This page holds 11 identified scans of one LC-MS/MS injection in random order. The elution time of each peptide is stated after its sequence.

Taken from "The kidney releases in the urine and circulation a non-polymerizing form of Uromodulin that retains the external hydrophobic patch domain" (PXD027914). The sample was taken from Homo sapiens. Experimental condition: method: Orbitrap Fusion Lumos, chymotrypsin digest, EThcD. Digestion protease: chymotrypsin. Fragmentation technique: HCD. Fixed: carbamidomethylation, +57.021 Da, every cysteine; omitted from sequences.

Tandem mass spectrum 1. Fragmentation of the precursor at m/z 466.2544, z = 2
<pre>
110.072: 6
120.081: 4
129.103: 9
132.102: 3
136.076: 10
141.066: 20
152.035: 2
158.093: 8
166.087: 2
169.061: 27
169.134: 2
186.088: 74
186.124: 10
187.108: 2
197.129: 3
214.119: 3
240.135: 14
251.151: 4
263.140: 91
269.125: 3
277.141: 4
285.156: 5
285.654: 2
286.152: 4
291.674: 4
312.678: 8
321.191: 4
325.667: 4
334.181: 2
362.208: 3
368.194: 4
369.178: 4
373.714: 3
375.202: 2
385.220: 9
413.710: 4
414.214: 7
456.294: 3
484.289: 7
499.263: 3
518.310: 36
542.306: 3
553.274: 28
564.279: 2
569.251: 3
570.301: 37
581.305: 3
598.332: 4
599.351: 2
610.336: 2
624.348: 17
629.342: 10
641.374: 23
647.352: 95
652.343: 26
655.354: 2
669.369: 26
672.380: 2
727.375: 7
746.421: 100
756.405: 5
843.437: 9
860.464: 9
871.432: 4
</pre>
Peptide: ANVERVPF
P(correct): 99%
Not ruled out: none
Peak labels: 120.081 -> imm(F) | 158.093 -> a2 | 166.087 -> y1 | 169.061 -> b2-NH3 | 169.134 -> internal VP-CO | 186.088 -> b2 | 186.124 -> internal NV-CO | 197.129 -> internal VP | 214.119 -> internal NV | 263.140 -> y2 | 277.141 -> b5-NH3++ | 285.156 -> b3 | 285.654 -> b5++ | 286.152 -> internal ER | 362.208 -> y3 | 373.714 -> y6++ | 375.202 -> b7-NH3++ | 385.220 -> internal VER | 484.289 -> internal VERV | 499.263 -> internal NVER | 518.310 -> y4 | 542.306 -> a5 | 553.274 -> b5-NH3 | 570.301 -> b5 | 629.342 -> y5-H2O | 641.374 -> a6 | 647.352 -> y5 | 652.343 -> b6-NH3 | 669.369 -> b6 | 746.421 -> y6 | 843.437 -> y7-NH3 | 860.464 -> y7
Recorded at 38.1 min

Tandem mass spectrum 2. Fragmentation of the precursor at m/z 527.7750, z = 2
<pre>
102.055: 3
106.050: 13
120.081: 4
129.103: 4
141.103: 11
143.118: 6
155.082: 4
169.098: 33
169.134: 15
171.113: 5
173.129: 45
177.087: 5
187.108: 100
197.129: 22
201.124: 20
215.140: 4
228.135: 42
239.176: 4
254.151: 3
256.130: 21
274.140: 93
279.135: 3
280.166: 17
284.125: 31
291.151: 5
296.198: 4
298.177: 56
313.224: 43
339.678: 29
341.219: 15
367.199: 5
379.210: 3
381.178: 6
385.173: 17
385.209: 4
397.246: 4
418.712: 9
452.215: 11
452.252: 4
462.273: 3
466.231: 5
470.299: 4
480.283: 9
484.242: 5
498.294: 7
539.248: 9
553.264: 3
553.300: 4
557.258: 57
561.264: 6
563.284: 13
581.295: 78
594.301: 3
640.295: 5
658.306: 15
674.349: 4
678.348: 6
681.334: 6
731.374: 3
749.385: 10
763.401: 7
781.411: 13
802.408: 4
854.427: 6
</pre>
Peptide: SLPVTPGEPAS
P(correct): 99%
Not ruled out: none
Peak labels: 102.055 -> imm(E) | 106.050 -> y1 | 141.103 -> internal PA-CO | 155.082 -> internal PG | 169.098 -> internal PA | 169.134 -> internal PV-CO | 173.129 -> a2 | 177.087 -> y2 | 197.129 -> internal PV | 201.124 -> b2 | 256.130 -> y3-H2O | 274.140 -> y3 | 280.166 -> b3-H2O | 284.125 -> internal PGE | 298.177 -> b3 | 381.178 -> internal PGEP | 385.173 -> y4-H2O | 397.246 -> b4 | 452.215 -> internal PGEPA | 452.252 -> internal PVTPG | 470.299 -> a5 | 480.283 -> b5-H2O | 498.294 -> b5 | 539.248 -> y6-H2O | 557.258 -> y6 | 581.295 -> internal PVTPGE | 640.295 -> y7-H2O | 658.306 -> y7 | 763.401 -> b8-H2O | 781.411 -> b8 | 854.427 -> y9
Recorded at 45.7 min

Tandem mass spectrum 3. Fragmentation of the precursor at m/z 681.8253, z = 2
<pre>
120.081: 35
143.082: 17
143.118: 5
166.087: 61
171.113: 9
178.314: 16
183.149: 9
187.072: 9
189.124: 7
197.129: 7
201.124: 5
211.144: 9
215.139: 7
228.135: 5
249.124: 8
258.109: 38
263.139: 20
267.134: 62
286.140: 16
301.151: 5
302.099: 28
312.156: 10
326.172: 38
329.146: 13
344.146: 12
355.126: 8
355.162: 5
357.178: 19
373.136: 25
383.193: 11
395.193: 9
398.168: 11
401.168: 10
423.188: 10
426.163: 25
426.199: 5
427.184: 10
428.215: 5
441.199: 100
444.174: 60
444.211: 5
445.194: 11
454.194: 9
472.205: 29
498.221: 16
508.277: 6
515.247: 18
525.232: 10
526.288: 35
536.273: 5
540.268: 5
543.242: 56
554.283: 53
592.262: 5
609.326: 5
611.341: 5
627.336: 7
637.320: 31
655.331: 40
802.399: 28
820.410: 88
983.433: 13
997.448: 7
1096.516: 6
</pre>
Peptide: AADADVPLDDLTF
P(correct): 99%
Not ruled out: none
Peak labels: 120.081 -> imm(F) | 143.082 -> b2 | 166.087 -> y1 | 183.149 -> internal PL-CO | 187.072 -> internal AD | 197.129 -> internal VP | 211.144 -> internal PL | 215.139 -> internal LT | 249.124 -> y2-H2O | 258.109 -> b3 | 267.134 -> y2 | 286.140 -> internal ADV | 301.151 -> a4 | 302.099 -> internal DAD | 312.156 -> internal DVP | 326.172 -> internal PLD | 329.146 -> b4 | 344.146 -> internal LDD | 373.136 -> internal ADAD | 383.193 -> internal ADVP | 401.168 -> internal DADV | 426.163 -> b5-H2O | 441.199 -> internal PLDD | 444.174 -> b5 | 445.194 -> internal DDLT | 515.247 -> a6 | 525.232 -> b6-H2O | 543.242 -> b6 | 554.283 -> internal PLDDL | 592.262 -> y5-H2O | 655.331 -> internal PLDDLT | 802.399 -> y7-H2O | 820.410 -> y7 | 983.433 -> b10 | 1096.516 -> b11
Recorded at 132.9 min

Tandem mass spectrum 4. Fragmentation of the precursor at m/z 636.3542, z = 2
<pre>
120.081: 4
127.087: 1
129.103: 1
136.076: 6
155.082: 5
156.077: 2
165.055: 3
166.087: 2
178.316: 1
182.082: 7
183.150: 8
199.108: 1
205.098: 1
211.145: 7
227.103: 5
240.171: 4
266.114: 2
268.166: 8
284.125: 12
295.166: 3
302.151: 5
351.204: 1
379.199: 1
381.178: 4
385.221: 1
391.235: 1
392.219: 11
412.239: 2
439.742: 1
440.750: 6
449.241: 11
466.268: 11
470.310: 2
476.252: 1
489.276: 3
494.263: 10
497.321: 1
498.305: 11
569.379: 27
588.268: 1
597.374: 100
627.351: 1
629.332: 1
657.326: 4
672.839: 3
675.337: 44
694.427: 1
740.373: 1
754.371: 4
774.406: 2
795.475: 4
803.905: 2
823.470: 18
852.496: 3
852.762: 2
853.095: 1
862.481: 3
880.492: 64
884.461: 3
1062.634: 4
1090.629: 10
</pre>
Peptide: REVLVPEGPLY
P(correct): 99%
Not ruled out: none
Peak labels: 127.087 -> internal GP-CO | 136.076 -> imm(Y) | 155.082 -> internal GP | 182.082 -> y1 | 183.150 -> internal PL-CO | 199.108 -> internal PE-CO | 211.145 -> internal PL | 227.103 -> internal PE | 266.114 -> internal PEG-H2O | 268.166 -> internal GPL | 284.125 -> internal PEG | 295.166 -> y2 | 381.178 -> internal PEGP | 385.221 -> b3 | 392.219 -> y3 | 412.239 -> b7++ | 440.750 -> b8++ | 449.241 -> y4 | 470.310 -> a4 | 489.276 -> b9++ | 494.263 -> internal PEGPL | 498.305 -> b4 | 569.379 -> a5 | 597.374 -> b5 | 627.351 -> precursor-H2O++ | 657.326 -> y6-H2O | 675.337 -> y6 | 694.427 -> b6 | 774.406 -> y7 | 795.475 -> a7 | 823.470 -> b7 | 852.496 -> a8 | 862.481 -> b8-H2O | 880.492 -> b8 | 1062.634 -> a10 | 1090.629 -> b10
Recorded at 78.8 min

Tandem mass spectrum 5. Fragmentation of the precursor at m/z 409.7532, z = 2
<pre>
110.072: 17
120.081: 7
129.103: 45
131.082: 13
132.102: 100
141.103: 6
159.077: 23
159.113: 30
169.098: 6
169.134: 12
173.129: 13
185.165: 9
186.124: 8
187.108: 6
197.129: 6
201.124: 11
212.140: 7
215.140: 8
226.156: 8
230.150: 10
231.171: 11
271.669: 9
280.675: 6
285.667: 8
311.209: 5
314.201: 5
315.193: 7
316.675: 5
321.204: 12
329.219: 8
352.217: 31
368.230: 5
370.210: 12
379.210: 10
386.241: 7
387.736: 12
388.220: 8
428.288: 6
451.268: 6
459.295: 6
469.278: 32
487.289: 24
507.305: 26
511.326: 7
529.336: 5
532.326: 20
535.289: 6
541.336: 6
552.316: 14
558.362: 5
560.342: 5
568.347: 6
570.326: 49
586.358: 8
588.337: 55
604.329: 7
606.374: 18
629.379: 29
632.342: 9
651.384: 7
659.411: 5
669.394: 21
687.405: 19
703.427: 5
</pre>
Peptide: TGTKVTVL
P(correct): 95%
Not ruled out: ASTKVVTI (5%)
The fragments do not clearly separate these candidates.
Peak labels, taking the likeliest candidate: 131.082 -> a2 | 132.102 -> y1 | 159.077 -> b2 | 173.129 -> internal VT-CO | 201.124 -> internal VT | 212.140 -> internal TK-H2O | 230.150 -> internal TK | 231.171 -> y2 | 285.667 -> b6-H2O++ | 311.209 -> internal TKV-H2O | 329.219 -> internal TKV | 370.210 -> b4-H2O | 386.241 -> internal GTKV | 388.220 -> b4 | 428.288 -> internal KVTV | 459.295 -> a5 | 469.278 -> b5-H2O | 487.289 -> b5 | 560.342 -> a6 | 570.326 -> b6-H2O | 588.337 -> b6 | 659.411 -> a7 | 669.394 -> b7-H2O | 687.405 -> b7
Recorded at 18.7 min

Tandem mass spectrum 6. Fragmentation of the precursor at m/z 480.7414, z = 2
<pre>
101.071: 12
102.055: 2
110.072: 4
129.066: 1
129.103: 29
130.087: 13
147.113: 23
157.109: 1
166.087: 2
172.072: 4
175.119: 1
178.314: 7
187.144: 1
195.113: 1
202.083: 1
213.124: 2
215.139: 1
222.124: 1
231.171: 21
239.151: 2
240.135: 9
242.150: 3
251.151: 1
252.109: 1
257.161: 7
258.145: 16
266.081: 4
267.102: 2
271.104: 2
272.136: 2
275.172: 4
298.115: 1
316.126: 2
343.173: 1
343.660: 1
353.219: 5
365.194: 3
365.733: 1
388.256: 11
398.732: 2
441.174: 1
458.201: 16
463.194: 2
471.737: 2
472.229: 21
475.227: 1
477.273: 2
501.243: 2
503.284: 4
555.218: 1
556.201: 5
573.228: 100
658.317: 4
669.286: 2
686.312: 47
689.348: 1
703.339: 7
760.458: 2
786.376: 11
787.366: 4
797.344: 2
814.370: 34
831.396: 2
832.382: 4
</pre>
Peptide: RDADDLQK
P(correct): 99%
Not ruled out: none
Peak labels: 101.071 -> imm(Q) | 129.103 -> y1-H2O | 130.087 -> y1-NH3 | 147.113 -> y1 | 242.150 -> internal LQ | 257.161 -> y2-H2O | 258.145 -> y2-NH3 | 272.136 -> b2 | 275.172 -> y2 | 343.173 -> b3 | 343.660 -> b6++ | 388.256 -> y3 | 441.174 -> b4-NH3 | 458.201 -> b4 | 471.737 -> precursor-H2O++ | 472.229 -> precursor-NH3++ | 503.284 -> y4 | 555.218 -> b5-H2O | 556.201 -> b5-NH3 | 573.228 -> b5 | 658.317 -> a6 | 669.286 -> b6-NH3 | 686.312 -> b6 | 689.348 -> y6 | 786.376 -> a7 | 797.344 -> b7-NH3 | 814.370 -> b7
Recorded at 5.1 min

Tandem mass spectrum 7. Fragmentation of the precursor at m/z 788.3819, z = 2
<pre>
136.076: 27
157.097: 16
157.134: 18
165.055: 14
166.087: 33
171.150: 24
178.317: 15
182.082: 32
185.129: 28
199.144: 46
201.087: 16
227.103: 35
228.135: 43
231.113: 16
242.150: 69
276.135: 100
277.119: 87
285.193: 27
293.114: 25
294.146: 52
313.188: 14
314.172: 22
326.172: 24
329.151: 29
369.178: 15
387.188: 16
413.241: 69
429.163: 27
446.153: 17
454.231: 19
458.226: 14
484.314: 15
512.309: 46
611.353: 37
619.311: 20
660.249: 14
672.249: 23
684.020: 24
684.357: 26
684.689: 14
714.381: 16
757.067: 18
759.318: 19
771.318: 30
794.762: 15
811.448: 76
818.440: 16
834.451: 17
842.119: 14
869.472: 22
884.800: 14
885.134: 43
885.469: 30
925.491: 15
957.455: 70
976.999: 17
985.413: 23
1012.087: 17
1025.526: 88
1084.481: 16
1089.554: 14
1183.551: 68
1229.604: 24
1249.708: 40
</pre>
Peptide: VVVDVSQDDPEVQF
P(correct): 99%
Not ruled out: none
Peak labels: 166.087 -> y1 | 171.150 -> a2 | 199.144 -> b2 | 276.135 -> y2-H2O | 277.119 -> y2-NH3 | 294.146 -> y2 | 314.172 -> internal VVD | 326.172 -> internal PEV | 413.241 -> b4 | 446.153 -> internal SQDD | 454.231 -> internal PEVQ | 484.314 -> a5 | 512.309 -> b5 | 619.311 -> y5 | 957.455 -> b9 | 1183.551 -> b11
Recorded at 110.1 min

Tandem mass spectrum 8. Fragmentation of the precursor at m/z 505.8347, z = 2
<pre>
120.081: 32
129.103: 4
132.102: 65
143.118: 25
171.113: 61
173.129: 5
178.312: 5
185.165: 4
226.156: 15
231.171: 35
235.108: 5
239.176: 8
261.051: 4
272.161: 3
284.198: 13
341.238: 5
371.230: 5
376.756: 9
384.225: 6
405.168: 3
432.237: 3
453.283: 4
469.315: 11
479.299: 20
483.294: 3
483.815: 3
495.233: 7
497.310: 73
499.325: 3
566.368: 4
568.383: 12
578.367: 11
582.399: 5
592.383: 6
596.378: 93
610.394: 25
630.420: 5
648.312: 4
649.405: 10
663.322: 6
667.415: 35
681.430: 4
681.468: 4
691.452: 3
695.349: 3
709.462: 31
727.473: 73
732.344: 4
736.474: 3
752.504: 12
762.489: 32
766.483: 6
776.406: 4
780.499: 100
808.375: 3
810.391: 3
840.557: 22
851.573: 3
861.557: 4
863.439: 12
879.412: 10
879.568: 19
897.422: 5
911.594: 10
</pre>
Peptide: VALPKGTIVL
P(correct): 99%
Not ruled out: none
Peak labels: 132.102 -> y1 | 143.118 -> a2 | 171.113 -> b2 | 226.156 -> internal PK | 231.171 -> y2 | 272.161 -> internal GTI | 284.198 -> b3 | 371.230 -> internal GTIV | 384.225 -> internal PKGT | 497.310 -> internal PKGTI | 566.368 -> b6 | 596.378 -> internal PKGTIV | 630.420 -> y6 | 649.405 -> b7-H2O | 667.415 -> b7 | 709.462 -> y7-H2O | 727.473 -> y7 | 752.504 -> a8 | 762.489 -> b8-H2O | 780.499 -> b8 | 840.557 -> y8 | 851.573 -> a9 | 861.557 -> b9-H2O | 879.568 -> b9 | 911.594 -> y9
Recorded at 78.6 min

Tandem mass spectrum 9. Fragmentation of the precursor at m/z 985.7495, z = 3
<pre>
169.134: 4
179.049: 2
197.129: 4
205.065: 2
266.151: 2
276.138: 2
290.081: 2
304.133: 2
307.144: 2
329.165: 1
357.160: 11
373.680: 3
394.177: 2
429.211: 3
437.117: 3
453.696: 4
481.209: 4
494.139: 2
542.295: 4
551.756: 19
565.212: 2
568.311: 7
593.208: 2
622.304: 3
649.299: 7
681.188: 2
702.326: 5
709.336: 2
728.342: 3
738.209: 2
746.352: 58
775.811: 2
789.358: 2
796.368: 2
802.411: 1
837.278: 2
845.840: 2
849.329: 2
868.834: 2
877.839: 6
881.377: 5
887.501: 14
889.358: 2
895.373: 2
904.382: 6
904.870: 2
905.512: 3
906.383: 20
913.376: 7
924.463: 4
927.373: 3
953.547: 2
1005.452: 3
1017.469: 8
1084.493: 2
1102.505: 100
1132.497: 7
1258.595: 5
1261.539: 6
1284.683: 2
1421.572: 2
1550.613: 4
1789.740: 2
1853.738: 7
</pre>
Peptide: AGDGKLCSDIDECEM(ox)GVPVCPPASSKC
P(correct): 99%
Not ruled out: none
Peak labels: 169.134 -> internal VP-CO | 179.049 -> y1 | 197.129 -> internal VP | 205.065 -> internal M(ox)G | 266.151 -> internal PPA | 290.081 -> internal EC | 304.133 -> internal M(ox)GV | 307.144 -> y2 | 357.160 -> internal PVC | 373.680 -> y7++ | 394.177 -> y3 | 429.211 -> b5 | 437.117 -> internal CEM(ox) | 453.696 -> y8++ | 481.209 -> y4 | 494.139 -> internal CEM(ox)G | 542.295 -> b6 | 551.756 -> y10++ | 568.311 -> internal PPASSK | 622.304 -> internal PVCPPA | 649.299 -> y6 | 702.326 -> b7 | 728.342 -> y7-H2O | 746.352 -> y7 | 775.811 -> b14++ | 789.358 -> b8 | 849.329 -> b15++ | 868.834 -> b16-H2O++ | 877.839 -> b16++ | 889.358 -> y8-NH3 | 904.382 -> b9 | 906.383 -> y8 | 927.373 -> b17++ | 1005.452 -> y9 | 1017.469 -> b10 | 1084.493 -> y10-H2O | 1102.505 -> y10 | 1132.497 -> b11 | 1258.595 -> y12 | 1261.539 -> b12 | 1421.572 -> b13 | 1550.613 -> b14 | 1789.740 -> b17-CH4SO | 1853.738 -> b17
Recorded at 62.1 min

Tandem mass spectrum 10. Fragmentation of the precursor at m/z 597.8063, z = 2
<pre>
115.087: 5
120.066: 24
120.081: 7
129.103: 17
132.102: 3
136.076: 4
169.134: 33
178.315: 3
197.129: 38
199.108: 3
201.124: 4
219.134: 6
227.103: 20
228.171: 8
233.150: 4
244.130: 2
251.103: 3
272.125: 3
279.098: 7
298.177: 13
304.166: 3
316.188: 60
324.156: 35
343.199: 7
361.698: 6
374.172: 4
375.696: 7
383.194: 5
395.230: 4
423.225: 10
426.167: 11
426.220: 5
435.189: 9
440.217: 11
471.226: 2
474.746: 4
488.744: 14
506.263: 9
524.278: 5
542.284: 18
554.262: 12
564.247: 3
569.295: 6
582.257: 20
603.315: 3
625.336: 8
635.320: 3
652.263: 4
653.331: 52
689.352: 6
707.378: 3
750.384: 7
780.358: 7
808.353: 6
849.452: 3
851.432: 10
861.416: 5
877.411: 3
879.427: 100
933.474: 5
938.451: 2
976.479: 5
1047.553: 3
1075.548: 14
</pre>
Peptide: VKDYFPEPVT
P(correct): 99%
Not ruled out: none
Peak labels: 120.066 -> y1 | 120.081 -> imm(F) | 136.076 -> imm(Y) | 169.134 -> internal PV-CO | 197.129 -> internal PV | 199.108 -> internal PE-CO | 201.124 -> y2-H2O | 219.134 -> y2 | 227.103 -> internal PE | 228.171 -> b2 | 244.130 -> internal KD | 251.103 -> internal DY-CO | 279.098 -> internal DY | 298.177 -> y3-H2O | 316.188 -> y3 | 324.156 -> internal PEP | 343.199 -> b3 | 374.172 -> internal FPE | 375.696 -> b6++ | 423.225 -> internal PEPV | 426.167 -> internal DYF | 440.217 -> b7++ | 471.226 -> internal FPEP | 488.744 -> b8++ | 506.263 -> b4 | 524.278 -> y5-H2O | 542.284 -> y5 | 554.262 -> internal KDYF | 625.336 -> a5 | 635.320 -> b5-H2O | 653.331 -> b5 | 689.352 -> y6 | 750.384 -> b6 | 851.432 -> a7 | 861.416 -> b7-H2O | 879.427 -> b7 | 976.479 -> b8 | 1047.553 -> a9 | 1075.548 -> b9
Recorded at 58.1 min

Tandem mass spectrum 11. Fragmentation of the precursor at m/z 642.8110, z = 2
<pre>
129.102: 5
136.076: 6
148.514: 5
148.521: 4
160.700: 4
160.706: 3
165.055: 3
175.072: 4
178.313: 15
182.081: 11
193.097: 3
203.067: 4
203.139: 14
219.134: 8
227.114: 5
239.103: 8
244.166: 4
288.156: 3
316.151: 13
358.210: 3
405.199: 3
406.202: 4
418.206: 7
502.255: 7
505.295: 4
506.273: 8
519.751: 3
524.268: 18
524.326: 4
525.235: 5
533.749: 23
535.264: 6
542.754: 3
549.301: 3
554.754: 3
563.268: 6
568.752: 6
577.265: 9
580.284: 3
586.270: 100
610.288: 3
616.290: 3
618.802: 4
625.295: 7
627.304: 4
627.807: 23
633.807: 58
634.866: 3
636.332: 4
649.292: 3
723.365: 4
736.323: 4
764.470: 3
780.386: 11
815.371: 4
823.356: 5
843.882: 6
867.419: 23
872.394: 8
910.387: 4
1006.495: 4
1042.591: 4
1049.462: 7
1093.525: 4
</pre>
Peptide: SSSRSGSSSSRSL
P(correct): 99%
Not ruled out: none
Peak labels: 175.072 -> b2 | 219.134 -> y2 | 358.210 -> y3-NH3 | 418.206 -> b4 | 525.235 -> b11-NH3++ | 533.749 -> b11++ | 549.301 -> y5 | 568.752 -> b12-NH3++ | 577.265 -> b12++ | 633.807 -> precursor-H2O++ | 636.332 -> y6 | 649.292 -> b7 | 723.365 -> y7 | 736.323 -> b8 | 780.386 -> y8 | 823.356 -> b9 | 867.419 -> y9 | 910.387 -> b10 | 1006.495 -> y10-NH3 | 1049.462 -> b11-NH3 | 1093.525 -> y11-NH3
Recorded at 1.5 min